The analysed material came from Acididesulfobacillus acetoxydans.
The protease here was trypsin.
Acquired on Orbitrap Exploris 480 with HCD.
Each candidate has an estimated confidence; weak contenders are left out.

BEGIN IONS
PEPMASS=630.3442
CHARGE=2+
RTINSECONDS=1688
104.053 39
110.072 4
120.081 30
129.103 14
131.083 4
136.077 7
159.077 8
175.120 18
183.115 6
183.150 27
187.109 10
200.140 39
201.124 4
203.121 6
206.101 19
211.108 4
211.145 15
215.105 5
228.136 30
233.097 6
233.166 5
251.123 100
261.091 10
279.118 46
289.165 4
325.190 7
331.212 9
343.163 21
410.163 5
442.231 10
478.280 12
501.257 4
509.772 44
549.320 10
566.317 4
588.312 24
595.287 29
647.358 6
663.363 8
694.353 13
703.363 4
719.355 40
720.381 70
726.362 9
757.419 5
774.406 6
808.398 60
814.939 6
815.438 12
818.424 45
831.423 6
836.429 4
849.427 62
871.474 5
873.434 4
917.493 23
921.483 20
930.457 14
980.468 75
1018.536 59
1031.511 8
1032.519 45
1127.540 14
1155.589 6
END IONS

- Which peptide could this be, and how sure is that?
  AGIPINVGEFSR - very high

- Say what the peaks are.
  y1 +R (175.120), y5 (595.287), y6 +V (694.353), y7 +N (808.398), y8 +I (921.483), y9 +P (1018.536), y9^2 (509.772), y10^2 +I (566.317), y9-NH3^2 (501.257), internal PIN (325.190), F immonium (120.081)
Looks chimeric with: MFMEGNAFGVR, charge 2, m/z 629.79; its peaks: b2 (279.118), y3 (331.212), y4 (478.280), y5 (549.320), y6 (663.363), y7 (720.381), y8 (849.427), y9 (980.468), y10 (1127.540)